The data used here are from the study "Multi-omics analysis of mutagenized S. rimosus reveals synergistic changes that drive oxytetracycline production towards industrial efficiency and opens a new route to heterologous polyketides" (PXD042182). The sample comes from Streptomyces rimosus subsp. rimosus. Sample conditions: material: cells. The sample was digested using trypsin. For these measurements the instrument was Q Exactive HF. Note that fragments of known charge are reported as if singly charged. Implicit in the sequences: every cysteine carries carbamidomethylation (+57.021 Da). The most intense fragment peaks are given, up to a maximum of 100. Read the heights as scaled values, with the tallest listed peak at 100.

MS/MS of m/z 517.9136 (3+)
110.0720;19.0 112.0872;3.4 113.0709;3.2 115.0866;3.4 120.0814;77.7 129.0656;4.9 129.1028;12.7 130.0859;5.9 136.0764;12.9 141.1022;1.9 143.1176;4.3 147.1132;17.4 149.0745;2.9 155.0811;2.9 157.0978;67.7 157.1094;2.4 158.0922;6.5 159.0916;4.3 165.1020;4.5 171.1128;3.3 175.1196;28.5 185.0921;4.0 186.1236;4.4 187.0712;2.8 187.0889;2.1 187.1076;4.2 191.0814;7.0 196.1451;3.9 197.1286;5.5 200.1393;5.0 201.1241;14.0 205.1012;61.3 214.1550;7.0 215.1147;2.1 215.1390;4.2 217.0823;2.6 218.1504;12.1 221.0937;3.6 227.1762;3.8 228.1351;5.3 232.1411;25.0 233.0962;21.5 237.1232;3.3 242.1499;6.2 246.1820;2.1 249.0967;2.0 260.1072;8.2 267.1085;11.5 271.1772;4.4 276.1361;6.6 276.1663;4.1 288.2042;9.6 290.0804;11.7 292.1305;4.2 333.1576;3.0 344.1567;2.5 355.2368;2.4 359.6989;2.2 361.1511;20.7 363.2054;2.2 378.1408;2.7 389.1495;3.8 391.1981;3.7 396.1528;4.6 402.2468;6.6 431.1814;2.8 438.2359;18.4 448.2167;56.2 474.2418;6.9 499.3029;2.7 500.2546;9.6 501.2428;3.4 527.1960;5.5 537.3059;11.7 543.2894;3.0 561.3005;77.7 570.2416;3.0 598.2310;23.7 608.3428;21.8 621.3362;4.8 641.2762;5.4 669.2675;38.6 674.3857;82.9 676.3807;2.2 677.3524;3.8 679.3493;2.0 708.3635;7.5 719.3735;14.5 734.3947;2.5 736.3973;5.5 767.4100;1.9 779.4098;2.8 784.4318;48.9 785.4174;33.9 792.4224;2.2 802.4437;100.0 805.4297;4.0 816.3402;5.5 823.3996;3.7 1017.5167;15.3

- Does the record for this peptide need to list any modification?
  Negative.

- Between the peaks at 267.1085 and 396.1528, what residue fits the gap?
  The gap is 129.0443, which matches glutamate (E), residue mass 129.0426.

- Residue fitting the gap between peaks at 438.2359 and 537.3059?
  Gap 99.0700: valine (V), residue mass 99.0684.

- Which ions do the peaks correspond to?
  147.11 [y1] | 218.15 [y2] | 438.24 [y4] | 537.31 [y5] | 608.34 [y6] | 736.40 [y7] | 267.11 [b2] | 396.15 [b3] | 527.20 [b4] | 598.23 [b5] | 669.27 [b6] | 816.34 [b7] | 129.10 [y1-H2O] | 130.09 [y1-NH3] | 200.14 [y2-H2O] | 201.12 [y2-NH3] | 363.21 [y3-H2O] | 719.37 [y7-NH3] | 249.10 [b2-H2O] | 378.14 [b3-H2O] | 641.28 [a6] | 228.14 [int. AVG] | 292.13 [int. GYA] | 391.20 [int. AVGY] | 110.07 [H immonium] | 120.08 [F immonium] | 136.08 [Y immonium]

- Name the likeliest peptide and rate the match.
  HEEMAAFQAVGYAK
Confidence in the match: 0.99

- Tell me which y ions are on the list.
  y1, y2, y4, y5, y6 and y7.

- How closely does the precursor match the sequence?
  The m/z calculates to 517.9135, so the error is +0.1 ppm.

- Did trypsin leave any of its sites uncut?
  Count: 0.

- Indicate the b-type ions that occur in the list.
  b2, b3, b4, b5, b6 and b7.